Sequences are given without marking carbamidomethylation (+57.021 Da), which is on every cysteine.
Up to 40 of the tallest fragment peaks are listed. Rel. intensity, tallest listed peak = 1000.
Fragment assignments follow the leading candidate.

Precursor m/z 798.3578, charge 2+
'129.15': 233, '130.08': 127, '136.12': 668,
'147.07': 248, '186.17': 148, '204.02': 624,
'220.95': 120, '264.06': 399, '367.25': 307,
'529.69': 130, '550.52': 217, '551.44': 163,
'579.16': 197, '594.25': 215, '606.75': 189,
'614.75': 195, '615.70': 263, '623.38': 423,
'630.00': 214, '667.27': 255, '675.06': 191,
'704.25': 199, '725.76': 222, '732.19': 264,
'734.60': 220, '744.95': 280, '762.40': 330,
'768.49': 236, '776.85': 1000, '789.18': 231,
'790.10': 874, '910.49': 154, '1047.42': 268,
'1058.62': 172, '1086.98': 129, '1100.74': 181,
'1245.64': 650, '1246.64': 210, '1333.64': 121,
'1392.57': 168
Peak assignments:
| m/z | ion |
|---|---|
| 147.07 | y1 +K |
| 204.02 | y2 +G |
| 367.25 | y3 +Y |
| 910.49 | y7 |
| 1047.42 | y8 +H |
| 1245.64 | y10 +PT |
| 623.38 | y10^2 |
| 667.27 | y11^2 +S |
| 264.06 | b2 +(carb)-GY |
| 1392.57 | b11 |
| 129.15 | y1-H2O |
| 186.17 | y2-H2O |
| 789.18 | p-H2O^2 |
| 136.12 | imm Y |
| 1246.64 | y10 isotope |
ID: (carb)-GYSPTHREEEYGK
How sure: 80%
Alternatives: another sequence or form, probability 20%

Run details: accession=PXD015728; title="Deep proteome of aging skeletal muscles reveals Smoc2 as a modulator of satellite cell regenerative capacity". Sampled organism(s): Homo sapiens. The peptides come from proteins digested with trypsin. Measured on Orbitrap Fusion Lumos. MS2 resolution: low (0.5 m/z tolerance).